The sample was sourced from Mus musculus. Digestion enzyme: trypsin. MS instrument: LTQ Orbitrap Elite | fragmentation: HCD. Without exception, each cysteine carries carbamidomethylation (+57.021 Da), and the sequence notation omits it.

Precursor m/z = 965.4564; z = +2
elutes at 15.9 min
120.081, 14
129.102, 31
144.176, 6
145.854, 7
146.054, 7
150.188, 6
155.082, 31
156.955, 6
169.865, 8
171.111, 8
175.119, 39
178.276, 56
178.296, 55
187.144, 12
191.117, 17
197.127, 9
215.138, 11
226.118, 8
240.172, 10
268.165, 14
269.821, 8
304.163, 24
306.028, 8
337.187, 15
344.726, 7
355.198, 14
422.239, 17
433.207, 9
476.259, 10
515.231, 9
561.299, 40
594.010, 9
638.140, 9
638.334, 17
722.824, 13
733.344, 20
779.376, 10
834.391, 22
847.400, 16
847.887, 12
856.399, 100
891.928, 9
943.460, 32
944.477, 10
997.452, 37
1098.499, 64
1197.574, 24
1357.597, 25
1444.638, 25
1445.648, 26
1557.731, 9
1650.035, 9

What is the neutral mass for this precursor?
Neutral mass = 2 × (m/z − 1.00728) = 1928.898 Da.

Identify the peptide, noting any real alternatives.
FAPGLSCVTYTGDKEER 0.99

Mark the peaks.
856.399 [y15^2+], 1098.499 [y9], 561.299 [y4], 175.119 [y1], 997.452 [y8], 155.082 [internal PG], 1445.648 [y12 13C], 1444.638 [y12], 1357.597 [y11], 1197.574 [b11], 304.163 [y2], 834.391 [y7], 733.344 [b7], 191.117 [a2], 847.400 [y15-H2O^2+], 120.081 [F immonium], 268.165 [internal PGL], 355.198 [internal PGLS], 722.824 [y12^2+], 847.887 [y15-NH3^2+], 779.376 [y13^2+], 891.928 [y16^2+], 1557.731 [y13], 515.231 [internal PGLSC], 433.207 [y3], 171.111 [internal GL], 226.118 [internal APG]

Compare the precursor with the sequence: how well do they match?
The mass error is +2.3 ppm, as the calculated m/z is 965.4542.

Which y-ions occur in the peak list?
y1, y2, y3, y4, y7, y8, y9, y11, y12, y13, y15 and y16.

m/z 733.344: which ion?
That's b7 at m/z 733.344, in other words the first 7 residues (FAPGLSC), charge 1+.